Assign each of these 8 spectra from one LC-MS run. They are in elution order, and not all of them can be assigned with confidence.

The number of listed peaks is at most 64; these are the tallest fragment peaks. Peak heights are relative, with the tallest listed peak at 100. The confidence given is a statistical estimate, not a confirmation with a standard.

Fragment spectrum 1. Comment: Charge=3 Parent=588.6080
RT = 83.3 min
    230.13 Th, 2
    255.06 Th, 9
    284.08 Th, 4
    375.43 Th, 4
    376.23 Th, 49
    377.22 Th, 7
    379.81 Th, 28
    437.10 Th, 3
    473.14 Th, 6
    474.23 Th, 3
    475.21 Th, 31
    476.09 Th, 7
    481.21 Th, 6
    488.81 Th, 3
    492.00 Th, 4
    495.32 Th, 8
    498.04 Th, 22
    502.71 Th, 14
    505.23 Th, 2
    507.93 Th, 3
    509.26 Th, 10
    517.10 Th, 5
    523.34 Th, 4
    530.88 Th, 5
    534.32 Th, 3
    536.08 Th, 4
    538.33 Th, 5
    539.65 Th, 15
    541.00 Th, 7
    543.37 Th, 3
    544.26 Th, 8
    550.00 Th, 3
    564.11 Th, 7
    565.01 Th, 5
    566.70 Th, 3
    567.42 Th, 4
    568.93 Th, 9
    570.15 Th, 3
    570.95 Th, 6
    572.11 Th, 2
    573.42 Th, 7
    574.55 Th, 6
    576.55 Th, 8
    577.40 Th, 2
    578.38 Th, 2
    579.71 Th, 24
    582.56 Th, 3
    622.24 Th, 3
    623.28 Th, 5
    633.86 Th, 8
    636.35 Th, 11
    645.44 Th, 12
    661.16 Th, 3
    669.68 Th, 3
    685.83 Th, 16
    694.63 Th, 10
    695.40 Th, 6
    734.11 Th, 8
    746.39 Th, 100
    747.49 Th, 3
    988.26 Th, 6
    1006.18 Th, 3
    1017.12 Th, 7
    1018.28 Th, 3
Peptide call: (+42.01)-TEPGAS(+79.97)PEDPWVK(+229.16) (prob. 99%)
Matched peaks: {"b2-H2O": 255.06, "b6-H3PO4++": 284.08, "y1": 376.23, "y1 iso1": 377.22, "y4++": 379.81, "y2": 475.21, "y2 iso1": 476.09, "b5": 498.04, "y8++": 633.86, "b11-H2O++": 636.35, "b11++": 645.44, "b12-H2O++": 685.83, "b12++": 694.63, "y11++": 746.39, "b9": 1006.18}

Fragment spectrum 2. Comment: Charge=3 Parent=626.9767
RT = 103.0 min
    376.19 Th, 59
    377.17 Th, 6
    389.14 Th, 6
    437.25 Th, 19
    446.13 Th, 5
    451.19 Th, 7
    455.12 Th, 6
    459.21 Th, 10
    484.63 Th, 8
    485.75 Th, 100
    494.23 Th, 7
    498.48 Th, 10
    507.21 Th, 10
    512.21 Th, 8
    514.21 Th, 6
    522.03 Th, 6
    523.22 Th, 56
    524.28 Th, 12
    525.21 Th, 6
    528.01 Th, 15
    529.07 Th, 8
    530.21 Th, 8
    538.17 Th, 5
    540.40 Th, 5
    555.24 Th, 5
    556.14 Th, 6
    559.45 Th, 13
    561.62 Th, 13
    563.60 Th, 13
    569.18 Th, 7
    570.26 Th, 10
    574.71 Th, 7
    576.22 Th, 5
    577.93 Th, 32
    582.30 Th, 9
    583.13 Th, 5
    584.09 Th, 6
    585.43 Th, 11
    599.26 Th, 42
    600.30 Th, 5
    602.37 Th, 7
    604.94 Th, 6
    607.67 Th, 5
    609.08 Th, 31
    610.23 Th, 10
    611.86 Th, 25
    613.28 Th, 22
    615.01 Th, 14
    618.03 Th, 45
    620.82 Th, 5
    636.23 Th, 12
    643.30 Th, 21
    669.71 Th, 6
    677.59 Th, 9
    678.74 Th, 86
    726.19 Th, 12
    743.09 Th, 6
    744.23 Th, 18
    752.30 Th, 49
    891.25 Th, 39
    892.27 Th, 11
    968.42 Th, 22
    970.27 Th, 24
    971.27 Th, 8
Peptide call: (+229.16)-LTS(+79.97)EDLSDDAFK(+229.16) (prob. 70%); or (+229.16)-LT(+79.97)SEDLSDDAFK(+229.16) (prob. 10%); or (+229.16)-LTSEDLS(+79.97)DDAFK(+229.16) (prob. 5%)
Positional isomers that this scan does not fully resolve.
Matched peaks, taking the likeliest candidate: {"y1": 376.19, "y1 iso1": 377.17, "b6++": 484.63, "y2": 523.22, "y2 iso1": 524.28, "y8++": 570.26, "b9++": 643.30, "b10++": 678.74, "b11++": 752.30, "b6": 968.42}

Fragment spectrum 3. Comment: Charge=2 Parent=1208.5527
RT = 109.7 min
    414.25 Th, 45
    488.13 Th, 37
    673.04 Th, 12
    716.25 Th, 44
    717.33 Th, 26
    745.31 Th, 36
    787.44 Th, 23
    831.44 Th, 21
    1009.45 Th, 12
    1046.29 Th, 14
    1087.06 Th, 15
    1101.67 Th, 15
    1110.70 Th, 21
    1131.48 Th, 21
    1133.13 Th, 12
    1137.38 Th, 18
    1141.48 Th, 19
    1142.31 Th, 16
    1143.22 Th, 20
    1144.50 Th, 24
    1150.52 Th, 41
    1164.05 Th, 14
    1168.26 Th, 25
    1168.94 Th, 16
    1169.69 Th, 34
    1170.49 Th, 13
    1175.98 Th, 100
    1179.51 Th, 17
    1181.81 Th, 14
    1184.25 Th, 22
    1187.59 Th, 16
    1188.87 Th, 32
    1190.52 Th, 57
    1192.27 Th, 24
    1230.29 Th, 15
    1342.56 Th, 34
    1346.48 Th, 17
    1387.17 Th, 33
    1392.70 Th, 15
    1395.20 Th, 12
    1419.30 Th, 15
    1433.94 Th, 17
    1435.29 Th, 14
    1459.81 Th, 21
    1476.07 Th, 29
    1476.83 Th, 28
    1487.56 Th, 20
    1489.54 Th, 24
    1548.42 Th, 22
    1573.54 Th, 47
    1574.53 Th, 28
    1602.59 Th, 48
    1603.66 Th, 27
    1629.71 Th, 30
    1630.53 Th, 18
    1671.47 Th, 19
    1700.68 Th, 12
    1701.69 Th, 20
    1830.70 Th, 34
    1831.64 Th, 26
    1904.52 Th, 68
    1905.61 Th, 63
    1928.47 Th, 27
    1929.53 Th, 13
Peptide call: (+229.16)-ALPSFPTS(+79.97)EC(+57.02)VSDVEPDTR (prob. 50%); or (+229.16)-ALPSFPTSEC(+57.02)VS(+79.97)DVEPDTR (prob. 25%); or (+229.16)-ALPSFPT(+79.97)SEC(+57.02)VSDVEPDTR (prob. 20%)
Positional isomers that this scan does not fully resolve.
Matched peaks, taking the likeliest candidate: {"b2": 414.25, "y4": 488.13, "y6": 716.25, "b5": 745.31, "y14-H3PO4++": 787.44, "y7": 831.44, "y18-H3PO4++": 1009.45, "b9-H3PO4": 1141.48, "b9-H3PO4 iso1": 1142.31, "b12-H3PO4": 1487.56, "y14-H3PO4": 1573.54, "y13": 1574.53, "b13-H3PO4": 1602.59, "b13-H3PO4 iso1": 1603.66, "y14": 1671.47, "b13": 1700.68, "b14-H3PO4": 1701.69, "b15-H3PO4": 1830.70, "b15-H3PO4 iso1": 1831.64, "y16": 1905.61}

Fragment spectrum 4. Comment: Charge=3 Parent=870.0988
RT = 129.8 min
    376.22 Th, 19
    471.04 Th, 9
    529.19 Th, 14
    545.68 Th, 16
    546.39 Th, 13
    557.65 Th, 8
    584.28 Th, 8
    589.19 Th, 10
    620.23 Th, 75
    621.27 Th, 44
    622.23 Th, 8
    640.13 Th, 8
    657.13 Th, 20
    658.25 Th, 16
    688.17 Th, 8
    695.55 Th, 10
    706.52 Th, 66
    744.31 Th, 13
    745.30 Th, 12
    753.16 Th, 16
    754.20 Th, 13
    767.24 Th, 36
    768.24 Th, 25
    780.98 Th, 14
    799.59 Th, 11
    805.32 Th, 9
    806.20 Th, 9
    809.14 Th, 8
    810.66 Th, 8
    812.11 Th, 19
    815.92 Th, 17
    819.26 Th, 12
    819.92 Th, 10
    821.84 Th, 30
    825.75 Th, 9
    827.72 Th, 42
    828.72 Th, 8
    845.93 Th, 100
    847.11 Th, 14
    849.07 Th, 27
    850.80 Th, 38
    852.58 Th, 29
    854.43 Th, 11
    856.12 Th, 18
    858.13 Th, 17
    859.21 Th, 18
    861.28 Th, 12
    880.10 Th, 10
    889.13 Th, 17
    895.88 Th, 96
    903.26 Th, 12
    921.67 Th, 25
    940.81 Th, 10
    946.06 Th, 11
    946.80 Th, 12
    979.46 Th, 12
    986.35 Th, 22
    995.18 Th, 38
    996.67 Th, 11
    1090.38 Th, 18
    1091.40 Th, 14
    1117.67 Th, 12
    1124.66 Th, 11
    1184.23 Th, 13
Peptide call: (+229.16)-ST(+79.97)AALSGDTASC(+57.02)SPIIM(+15.99)PFK(+229.16) (prob. 50%); or (+229.16)-S(+79.97)TAALSGDTASC(+57.02)SPIIM(+15.99)PFK(+229.16) (prob. 15%); or (+229.16)-STAALSGDTASC(+57.02)S(+79.97)PIIM(+15.99)PFK(+229.16) (prob. 15%); or (+229.16)-STAALS(+79.97)GDTASC(+57.02)SPIIM(+15.99)PFK(+229.16) (prob. 10%)
Positional isomers that this scan does not fully resolve.
Matched peaks, taking the likeliest candidate: {"y1": 376.22, "b3-H3PO4": 471.04, "y3": 620.23, "b4": 640.13, "b5": 753.16, "y4": 767.24, "b15-H3PO4++": 815.92, "b17-H3PO4++": 946.06, "b17++": 995.18, "y7": 1090.38, "y7 iso1": 1091.40}

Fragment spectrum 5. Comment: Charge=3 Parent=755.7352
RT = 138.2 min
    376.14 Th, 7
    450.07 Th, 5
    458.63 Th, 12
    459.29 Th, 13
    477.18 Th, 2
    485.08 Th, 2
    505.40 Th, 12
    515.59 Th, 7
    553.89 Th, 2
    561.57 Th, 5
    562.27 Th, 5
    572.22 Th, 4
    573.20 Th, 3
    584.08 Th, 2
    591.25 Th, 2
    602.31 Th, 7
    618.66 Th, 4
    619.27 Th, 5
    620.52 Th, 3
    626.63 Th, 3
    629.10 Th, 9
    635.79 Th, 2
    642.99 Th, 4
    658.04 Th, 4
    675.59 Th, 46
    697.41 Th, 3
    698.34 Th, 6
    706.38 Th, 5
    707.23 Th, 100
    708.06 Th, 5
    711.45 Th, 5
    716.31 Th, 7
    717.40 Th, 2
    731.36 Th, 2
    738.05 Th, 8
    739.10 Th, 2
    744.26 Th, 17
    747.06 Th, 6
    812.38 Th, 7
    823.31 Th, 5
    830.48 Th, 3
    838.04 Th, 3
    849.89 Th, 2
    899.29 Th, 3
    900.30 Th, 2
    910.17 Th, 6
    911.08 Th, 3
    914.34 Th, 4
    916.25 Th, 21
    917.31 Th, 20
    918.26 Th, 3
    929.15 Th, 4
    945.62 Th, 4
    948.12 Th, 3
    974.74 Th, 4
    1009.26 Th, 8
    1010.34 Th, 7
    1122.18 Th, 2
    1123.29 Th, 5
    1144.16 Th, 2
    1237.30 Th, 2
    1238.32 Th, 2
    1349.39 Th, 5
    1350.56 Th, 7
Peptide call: (+229.16)-DGS(+79.97)IDLVINLPNNNTK(+229.16) (prob. 99%)
Matched peaks: {"y1": 376.14, "y6++": 458.63, "y2": 477.18, "b7++": 505.40, "y8++": 572.22, "b4-H3PO4": 584.08, "y3": 591.25, "y9++": 629.10, "b10++": 675.59, "b6-H3PO4": 812.38, "b6": 910.17, "b6 iso1": 911.08, "y6": 916.25, "b7": 1009.26, "b10": 1349.39}

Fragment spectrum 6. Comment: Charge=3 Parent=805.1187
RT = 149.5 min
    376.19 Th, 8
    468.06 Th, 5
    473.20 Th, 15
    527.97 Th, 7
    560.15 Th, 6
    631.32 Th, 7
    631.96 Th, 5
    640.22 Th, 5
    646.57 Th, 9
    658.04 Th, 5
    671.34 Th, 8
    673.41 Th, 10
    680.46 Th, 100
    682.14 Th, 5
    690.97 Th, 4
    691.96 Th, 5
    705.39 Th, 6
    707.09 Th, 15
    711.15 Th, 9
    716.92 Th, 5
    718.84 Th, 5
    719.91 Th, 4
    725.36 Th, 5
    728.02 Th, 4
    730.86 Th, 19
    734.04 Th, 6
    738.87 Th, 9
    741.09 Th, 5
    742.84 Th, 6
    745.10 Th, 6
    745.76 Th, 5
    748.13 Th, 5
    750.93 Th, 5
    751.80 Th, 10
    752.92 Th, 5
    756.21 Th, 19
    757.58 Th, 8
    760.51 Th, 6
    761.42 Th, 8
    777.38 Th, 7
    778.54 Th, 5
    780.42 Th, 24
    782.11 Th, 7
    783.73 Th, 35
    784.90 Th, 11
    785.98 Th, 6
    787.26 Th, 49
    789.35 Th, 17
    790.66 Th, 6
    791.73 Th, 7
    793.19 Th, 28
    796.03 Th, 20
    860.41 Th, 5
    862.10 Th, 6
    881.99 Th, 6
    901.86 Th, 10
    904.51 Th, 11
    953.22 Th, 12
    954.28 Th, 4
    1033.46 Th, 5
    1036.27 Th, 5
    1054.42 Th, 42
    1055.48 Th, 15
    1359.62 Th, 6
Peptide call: (+229.16)-SPPEITVTPPT(+79.97)PTLLSPK(+229.16) (prob. 50%); or (+229.16)-SPPEITVTPPTPTLLS(+79.97)PK(+229.16) (prob. 30%); or (+229.16)-SPPEITVTPPTPT(+79.97)LLSPK(+229.16) (prob. 20%)
Positional isomers that this scan does not fully resolve.
Matched peaks, taking the likeliest candidate: {"y1": 376.19, "y2": 473.20, "y3": 560.15, "y10-H3PO4++": 631.32, "b4": 640.22, "y10-H2O++": 671.34, "y4": 673.41, "y10++": 680.46, "y11++": 730.86, "y12++": 780.42, "y13-H3PO4++": 782.11, "b7": 953.22, "b7 iso1": 954.28, "b8": 1054.42, "b8 iso1": 1055.48, "y10": 1359.62}

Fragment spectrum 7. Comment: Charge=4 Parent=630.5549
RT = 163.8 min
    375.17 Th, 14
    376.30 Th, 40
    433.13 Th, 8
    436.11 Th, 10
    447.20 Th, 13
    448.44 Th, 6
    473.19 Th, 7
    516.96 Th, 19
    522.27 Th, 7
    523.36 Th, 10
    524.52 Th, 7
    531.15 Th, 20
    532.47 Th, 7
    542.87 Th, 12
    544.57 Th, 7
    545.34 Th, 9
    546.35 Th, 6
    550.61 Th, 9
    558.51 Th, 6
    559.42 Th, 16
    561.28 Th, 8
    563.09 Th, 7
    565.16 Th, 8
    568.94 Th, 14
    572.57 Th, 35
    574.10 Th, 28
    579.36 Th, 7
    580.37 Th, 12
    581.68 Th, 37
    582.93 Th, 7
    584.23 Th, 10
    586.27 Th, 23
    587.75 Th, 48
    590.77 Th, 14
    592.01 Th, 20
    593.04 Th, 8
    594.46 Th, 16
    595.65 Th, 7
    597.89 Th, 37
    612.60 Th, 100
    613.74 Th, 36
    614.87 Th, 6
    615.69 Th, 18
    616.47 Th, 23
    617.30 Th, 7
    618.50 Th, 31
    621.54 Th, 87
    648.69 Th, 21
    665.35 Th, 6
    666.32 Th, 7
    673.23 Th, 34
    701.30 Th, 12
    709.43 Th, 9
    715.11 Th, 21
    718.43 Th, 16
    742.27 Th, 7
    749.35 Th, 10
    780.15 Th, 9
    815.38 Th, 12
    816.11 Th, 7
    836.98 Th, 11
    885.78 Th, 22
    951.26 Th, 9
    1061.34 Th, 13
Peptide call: (+229.16)-YFDSFGDLSS(+79.97)ASAIMGNAK(+229.16) (prob. 45%); or (+229.16)-YFDSFGDLS(+79.97)SASAIMGNAK(+229.16) (prob. 35%); or (+229.16)-YFDSFGDLSSAS(+79.97)AIMGNAK(+229.16) (prob. 20%)
Positional isomers that this scan does not fully resolve.
Matched peaks, taking the likeliest candidate: {"y5++": 375.17, "y1": 376.30, "y2": 447.20, "b2-H2O": 522.27, "y3": 561.28, "y4": 618.50, "y11++": 673.23, "b11-H3PO4++": 701.30, "b10++": 715.11, "b4": 742.27, "y5": 749.35, "y14++": 816.11, "b14-H3PO4++": 836.98, "b14++": 885.78, "b7": 1061.34}

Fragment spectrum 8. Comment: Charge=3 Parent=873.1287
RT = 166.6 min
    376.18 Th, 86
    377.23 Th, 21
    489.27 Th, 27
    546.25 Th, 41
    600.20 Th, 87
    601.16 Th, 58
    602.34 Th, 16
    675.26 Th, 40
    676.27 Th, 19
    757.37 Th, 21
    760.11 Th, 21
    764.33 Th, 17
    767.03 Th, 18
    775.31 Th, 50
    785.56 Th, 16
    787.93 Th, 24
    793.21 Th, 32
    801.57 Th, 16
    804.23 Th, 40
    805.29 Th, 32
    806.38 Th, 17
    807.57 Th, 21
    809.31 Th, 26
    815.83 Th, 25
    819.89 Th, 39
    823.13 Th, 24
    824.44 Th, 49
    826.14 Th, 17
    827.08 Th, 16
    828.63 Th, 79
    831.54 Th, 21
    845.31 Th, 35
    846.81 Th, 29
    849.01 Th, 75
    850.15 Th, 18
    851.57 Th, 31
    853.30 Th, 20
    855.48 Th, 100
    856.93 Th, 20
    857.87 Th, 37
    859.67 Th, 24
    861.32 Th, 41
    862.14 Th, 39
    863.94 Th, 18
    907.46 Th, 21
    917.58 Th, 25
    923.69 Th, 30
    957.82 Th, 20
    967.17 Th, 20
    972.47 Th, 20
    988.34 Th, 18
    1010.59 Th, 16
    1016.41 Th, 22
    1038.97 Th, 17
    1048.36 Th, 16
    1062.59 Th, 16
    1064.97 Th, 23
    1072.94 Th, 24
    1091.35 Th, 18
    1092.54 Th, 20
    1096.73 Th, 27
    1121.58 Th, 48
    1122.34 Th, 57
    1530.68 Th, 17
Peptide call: (+229.16)-IAWPPPAELGGSGS(+79.97)ALEEGIK(+229.16) (prob. 50%); or (+229.16)-IAWPPPAELGGS(+79.97)GSALEEGIK(+229.16) (prob. 45%)
Positional isomers that this scan does not fully resolve.
Matched peaks, taking the likeliest candidate: {"y1": 376.18, "y1 iso1": 377.23, "y2": 489.27, "y3": 546.25, "b3": 600.20, "y4": 675.26, "y4 iso1": 676.27, "y13++": 764.33, "y5": 804.23, "b14++": 815.83, "y14++": 828.63, "y15++": 863.94, "b16++": 907.46, "y7": 988.34, "b19-H3PO4++": 1016.41, "b19++": 1064.97, "b20-H3PO4++": 1072.94, "b8": 1091.35, "b20++": 1121.58}

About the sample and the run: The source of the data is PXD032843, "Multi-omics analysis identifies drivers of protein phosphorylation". Organism: Mus musculus. The study asks which genetic factors drive protein phosphorylation across genetically diverse mice. Heart, kidney and liver from one male and one female mouse of each of 58 Collaborative Cross strains were profiled for proteins, phosphopeptides and transcripts. Phosphorylation QTL were mapped and mediation analysis identified kinases and other regulators. Each run is a TMT multiplex of many mice. Urea lysis, reduction/alkylation, Lys-C/trypsin digestion, TMT16plex (heart, kidney) or TMT11plex (liver) labelling with pooled reference channel, Fe-NTA phosphopeptide enrichment; nanoLC on Orbitrap Eclipse/Lumos, SPS-MS3, FAIMS. Experimental condition: strain: Collaborative Cross strains (mixed in multiplex); material: liver; treatment: fasted 6 hours; extract: Fe-NTA phosphopeptide enrichment; multiplexed samples: male and female mice of 58 Collaborative Cross strains plus pooled reference. The enzyme used for digestion was trypsin. Fragmentation type: CID. Fragment tolerance: 0.5 m/z.